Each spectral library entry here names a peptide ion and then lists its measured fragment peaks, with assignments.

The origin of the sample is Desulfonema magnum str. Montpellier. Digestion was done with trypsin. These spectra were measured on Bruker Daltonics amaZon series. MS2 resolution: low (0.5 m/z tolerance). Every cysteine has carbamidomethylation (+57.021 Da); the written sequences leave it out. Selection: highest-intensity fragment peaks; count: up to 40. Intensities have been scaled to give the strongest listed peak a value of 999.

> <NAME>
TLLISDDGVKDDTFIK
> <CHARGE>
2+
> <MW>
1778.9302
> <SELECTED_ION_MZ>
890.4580
#Product m/z,I,Annotation
328.11,215,b3
508.31,686,y4
525.41,209,
623.30,539,y5
720.60,164,
726.29,329,
738.27,556,y6
743.61,163,
758.41,615,b7
783.48,356,y14 2+
783.89,253,
817.68,186,b15 2+
846.59,942,
854.34,446,
865.64,191,
868.81,173,
869.32,208,
872.58,999,
881.84,709,parent-H2O 2+
882.31,749,
885.21,254,
914.69,374,b9
944.44,423,
961.73,284,
965.62,230,y8
967.61,174,
972.01,251,
979.23,286,
1018.41,264,
1022.69,911,y9
1023.64,564,y9 M+1
1100.61,182,
1137.73,618,y10
1157.57,376,b11
1253.41,233,
1272.85,499,b12
1273.89,278,b12 M+1
1306.63,170,
1339.94,288,y12
1726.61,182,
How sure: 0.99

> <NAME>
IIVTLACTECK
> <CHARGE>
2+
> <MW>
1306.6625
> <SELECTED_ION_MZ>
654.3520
#Product m/z,I,Annotation
175.05,248,
240.01,117,
281.21,130,
285.28,161,
300.06,135,
303.09,169,
397.01,179,
416.39,155,
436.27,132,y3
522.32,129,b5-H2O
537.27,190,y4
540.32,167,b5
544.34,380,
560.35,516,
588.38,152,
593.61,166,
594.59,293,
611.26,181,
613.86,115,
634.30,366,
637.21,146,
640.21,190,
645.38,878,parent-H2O 2+
645.84,670,
648.50,197,
673.44,451,
697.24,621,y5
745.83,174,
768.38,999,y6
797.73,114,
803.49,181,
805.43,189,
860.62,124,
881.57,247,y7
982.43,334,y8
990.69,188,
1081.49,178,y9
1161.73,167,b10
1198.66,360,
2010.21,132,
How sure: 0.99

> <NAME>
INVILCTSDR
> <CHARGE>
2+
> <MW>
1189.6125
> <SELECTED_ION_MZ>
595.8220
#Product m/z,I,Annotation
210.96,74,
227.94,397,b2
274.17,79,
290.11,59,y2
299.14,110,a3
327.21,308,b3
348.18,177,
395.37,121,
422.46,197,
440.16,642,b4
478.27,258,y4
520.20,66,
532.21,69,
539.06,99,
553.30,377,b5
568.81,62,
578.30,133,
589.37,143,
592.81,100,
616.45,58,
623.24,87,
638.27,752,y5
661.04,64,
696.41,114,b6-NH3
713.40,142,b6
723.41,69,
736.61,59,
751.39,999,y6
753.50,75,
793.11,212,
815.41,60,
816.81,67,
864.48,816,y7
884.62,64,b8-NH3
913.43,128,
918.61,86,
963.58,256,y8
964.86,71,
1082.19,146,
1560.21,57,
How sure: 0.99

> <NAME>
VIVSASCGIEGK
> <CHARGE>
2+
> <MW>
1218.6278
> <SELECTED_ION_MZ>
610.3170
#Product m/z,I,Annotation
184.52,73,
185.05,266,a2
203.91,256,y2
212.99,168,b2
267.01,101,
312.14,107,b3
315.09,115,y3-H2O
333.23,280,y3
371.41,74,a4
440.23,114,
454.41,89,
470.29,255,b5
471.81,80,
503.32,98,y5
504.29,838,y10 2+
542.62,119,
545.41,109,
557.18,111,b6
558.81,76,
573.86,111,
591.38,194,
663.33,250,y6
699.33,101,b7-H2O
703.68,105,
750.30,577,y7
821.33,75,y8
869.45,91,b9-H2O
887.58,315,b9
889.57,114,
903.61,93,
908.46,493,y9
966.21,78,
989.61,225,y10-H2O
1007.55,380,y10
1008.61,225,y10 M+1
1016.61,232,b10
1092.79,75,
1185.54,162,
1199.66,999,
2034.07,167,
How sure: 0.99